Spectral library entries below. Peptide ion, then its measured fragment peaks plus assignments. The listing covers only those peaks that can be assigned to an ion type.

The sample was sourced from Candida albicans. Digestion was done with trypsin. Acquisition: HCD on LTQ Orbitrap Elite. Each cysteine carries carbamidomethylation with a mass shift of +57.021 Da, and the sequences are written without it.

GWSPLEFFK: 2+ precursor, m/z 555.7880
102.0558 [125] [imm. E]
120.0817 [1000] [imm. F]
129.1033 [385] [y1-H2O]
130.0872 [200] [y1-NH3]
147.1139 [324] [y1]
159.0925 [545] [imm. W]
216.1146 [647] [a2]
244.1098 [516] [b2]
280.1649 [107] [int. SPL-H2O]
294.1833 [173] [y2]
298.1780 [83] [int. SPL]
340.1892 [217] [int. PLE]
390.7205 [155] [y6^2+]
427.2204 [143] [int. SPLE]
441.2527 [217] [y3]
487.2574 [105] [int. PLEF]
570.2972 [181] [y4]
683.3848 [132] [y5]
780.4329 [313] [y6]
867.4682 [234] [y7]
Match confidence: 99%